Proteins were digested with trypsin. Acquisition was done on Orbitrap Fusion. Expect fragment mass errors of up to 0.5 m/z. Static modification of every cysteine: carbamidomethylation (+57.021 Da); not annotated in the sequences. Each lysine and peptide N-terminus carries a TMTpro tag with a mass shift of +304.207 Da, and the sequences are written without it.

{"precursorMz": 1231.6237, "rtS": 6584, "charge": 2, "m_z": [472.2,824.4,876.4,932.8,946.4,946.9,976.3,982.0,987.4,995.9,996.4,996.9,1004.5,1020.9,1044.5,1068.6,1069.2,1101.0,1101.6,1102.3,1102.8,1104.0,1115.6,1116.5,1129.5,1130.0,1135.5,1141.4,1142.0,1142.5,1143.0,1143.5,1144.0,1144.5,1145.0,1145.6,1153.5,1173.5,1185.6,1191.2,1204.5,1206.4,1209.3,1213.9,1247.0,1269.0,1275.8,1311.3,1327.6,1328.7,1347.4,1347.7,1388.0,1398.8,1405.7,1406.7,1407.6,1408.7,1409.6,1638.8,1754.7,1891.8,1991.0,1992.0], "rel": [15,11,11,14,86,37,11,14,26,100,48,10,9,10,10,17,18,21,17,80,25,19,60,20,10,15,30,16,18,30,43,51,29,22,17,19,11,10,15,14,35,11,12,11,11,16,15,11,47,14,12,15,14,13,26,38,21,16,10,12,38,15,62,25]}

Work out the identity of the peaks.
[(472.2, "y4"), (1135.5, "y11"), (1347.7, "y13 +PD"), (1638.8, "y16 +YGA"), (824.4, "b4"), (987.4, "b5 +Y"), (1044.5, "b6 +G"), (1115.6, "b7 +A"), (1327.6, "b9 +PD"), (1398.8, "b10 +A"), (1754.7, "b14"), (1891.8, "b15 +H"), (946.4, "b15²⁺"), (1991.0, "b16 +V"), (995.9, "b16²⁺"), (1101.0, "b18²⁺ +PL"), (1116.5, "b7 isotope"), (1328.7, "b9 isotope"), (1992.0, "b16 isotope")]

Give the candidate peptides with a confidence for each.
  YLNEYGAPDAGGLEHVPLGW - 99%

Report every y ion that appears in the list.
y4, y11, y13 and y16.

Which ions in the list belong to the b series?
b4, b5, b6, b7, b9, b10, b14, b15, b16 and b18.